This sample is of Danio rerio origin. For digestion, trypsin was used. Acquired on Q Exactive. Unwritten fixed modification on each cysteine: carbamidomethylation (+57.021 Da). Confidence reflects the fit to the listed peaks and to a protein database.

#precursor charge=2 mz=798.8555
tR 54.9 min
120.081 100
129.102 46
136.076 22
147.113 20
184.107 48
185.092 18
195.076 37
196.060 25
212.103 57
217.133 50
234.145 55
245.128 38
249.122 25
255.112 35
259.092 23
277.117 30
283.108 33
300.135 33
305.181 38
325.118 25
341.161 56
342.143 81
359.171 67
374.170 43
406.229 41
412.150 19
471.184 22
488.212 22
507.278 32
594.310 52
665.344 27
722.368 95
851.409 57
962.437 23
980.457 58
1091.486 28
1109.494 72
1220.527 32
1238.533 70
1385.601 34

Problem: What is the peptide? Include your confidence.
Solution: NPFEEEEGASTTASK 0.99

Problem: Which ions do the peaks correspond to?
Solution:
immonium F	120.081
y8	722.368
b3-NH3	342.143
y11	1109.494
y12	1238.533
b3	359.171
y10	980.457
y9	851.409
b2	212.103
b3-H2O	341.161
y2	234.145
y6	594.310
internal PF-CO	217.133
a2	184.107
y1-H2O	129.102
internal PFE	374.170
y4	406.229
internal PF	245.128
y3	305.181
b2-NH3	195.076
y13	1385.601
y12-H2O	1220.527
y5	507.278
internal FE	277.117
y11-H2O	1091.486
y7	665.344
internal FE-CO	249.122
internal EE	259.092
y10-H2O	962.437
b4	488.212
b4-NH3	471.184
y1	147.113

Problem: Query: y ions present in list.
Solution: y1, y2, y3, y4, y5, y6, y7, y8, y9, y10, y11, y12 and y13.